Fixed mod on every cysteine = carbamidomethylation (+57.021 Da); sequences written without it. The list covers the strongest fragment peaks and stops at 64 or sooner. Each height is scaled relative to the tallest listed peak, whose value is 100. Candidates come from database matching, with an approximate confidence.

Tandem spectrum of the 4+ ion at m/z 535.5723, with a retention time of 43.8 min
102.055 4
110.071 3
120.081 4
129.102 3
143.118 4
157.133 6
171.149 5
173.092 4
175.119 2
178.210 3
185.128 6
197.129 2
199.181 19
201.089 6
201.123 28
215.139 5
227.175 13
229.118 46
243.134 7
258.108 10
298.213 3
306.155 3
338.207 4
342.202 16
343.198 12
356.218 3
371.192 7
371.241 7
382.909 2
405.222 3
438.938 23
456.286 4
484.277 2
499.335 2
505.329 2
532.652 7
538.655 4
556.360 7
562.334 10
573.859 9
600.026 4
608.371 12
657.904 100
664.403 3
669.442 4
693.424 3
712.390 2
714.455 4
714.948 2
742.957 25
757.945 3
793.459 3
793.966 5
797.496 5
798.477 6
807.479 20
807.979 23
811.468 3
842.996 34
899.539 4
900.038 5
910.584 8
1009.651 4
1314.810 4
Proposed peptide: VELLAEGIPAHVIQLGKPVR
Confidence in the match: 99%
Mods: none | Monoisotopic mass: 2138.2576 Da | Explained intensity: 87% | Measured neutral mass: 2138.260 Da
Fragment annotation:
102.055: Imm-E
110.071: Imm-H
157.133: internal LA-CO
173.092: internal AE-CO
175.119: y1
185.128: internal LA
197.129: internal PV
199.181: internal LL-CO
201.089: internal AE
201.123: a2
215.139: internal EL-CO
227.175: internal LL
229.118: b2
243.134: internal EL
258.108: internal AEG
298.213: internal LLA
306.155: internal PAH
338.207: internal ELL-H2O
342.202: b3
356.218: internal ELL
371.192: internal LAEG
371.241: y3
382.909: y10+++
405.222: internal PAHV
438.938: y12+++
499.335: y4
505.329: y9++
538.655: y15+++
556.360: y5
562.334: y16+++
573.859: y10++
600.026: y17+++
657.904: y12++
669.442: y6
712.390: b7
742.957: y14++
797.496: y7
798.477: y15-H2O++
807.479: y15++
807.979: y15++ isotope
842.996: y16++
899.539: y17++
900.038: y17++ isotope
910.584: y8
1009.651: y9
1314.810: y12

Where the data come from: The sample: run type: standard; material: synthetic tryptic peptide pool. Measured on Orbitrap Fusion ETD (HCD). Material: synthetic peptides.